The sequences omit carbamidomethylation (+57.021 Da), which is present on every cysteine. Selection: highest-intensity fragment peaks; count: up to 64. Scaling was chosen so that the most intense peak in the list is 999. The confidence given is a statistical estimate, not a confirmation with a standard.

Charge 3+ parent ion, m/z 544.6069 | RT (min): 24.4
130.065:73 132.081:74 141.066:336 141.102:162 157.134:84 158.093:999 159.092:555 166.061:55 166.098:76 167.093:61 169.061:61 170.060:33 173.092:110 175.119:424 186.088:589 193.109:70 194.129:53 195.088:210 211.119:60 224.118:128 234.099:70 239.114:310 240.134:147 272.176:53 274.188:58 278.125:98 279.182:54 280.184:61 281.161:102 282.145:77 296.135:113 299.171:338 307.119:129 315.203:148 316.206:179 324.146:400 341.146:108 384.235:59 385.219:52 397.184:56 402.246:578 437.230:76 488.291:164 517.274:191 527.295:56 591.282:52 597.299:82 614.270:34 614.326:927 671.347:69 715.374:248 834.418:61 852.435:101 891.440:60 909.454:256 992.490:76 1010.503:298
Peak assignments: 175.12: y1+ +R, 274.19: y2+ +V, 402.25: y3+ +Q, 517.27: y4+ +D, 614.33: y5+ +P, 715.37: y6+ +T, 852.44: y7+ +H, 909.45: y8+ +G, 1010.50: y9+ +T, 186.09: b2+ +NA, 299.17: b3+ +L, 384.24: y3-H2O+, 385.22: y3-NH3+, 597.30: y5-NH3+, 834.42: y7-H2O+, 891.44: y8-H2O+, 992.49: y9-H2O+, 169.06: b2-NH3+, 281.16: b3-H2O+, 282.15: b3-NH3+, 158.09: a2+, 167.09: int. GH-CO, 195.09: int. GH, 211.12: int. HT-CO, 239.11: int. HT, 278.13: int. HTG-H2O, 296.14: int. HTG, 324.15: int. WH, 341.15: int. PDQ, 397.18: int. TGHT, 437.23: int. LWH, 159.09: imm W
Possible peptides:
1) NALWHTGHTPDQVR: firm
Formula: C71H106N24O21
Monoisotopic mass: 1630.7964 Da
Precursor mass error: +1.5 ppm
Intensity explained: 76%
Backbone bonds with an ion: 11 of 13
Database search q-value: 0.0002
Stretches of unproven order: N1-A2, W4-H5

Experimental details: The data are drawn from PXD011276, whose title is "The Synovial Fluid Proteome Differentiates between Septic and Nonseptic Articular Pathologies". Species of origin: Equus caballus. The sample: material: synovial fluid; health: osteochondrosis; extract: ProteoMiner low-abundance protein enrichment, on-bead tryptic digest. Proteolysis: trypsin. The spectra were recorded on Q Exactive.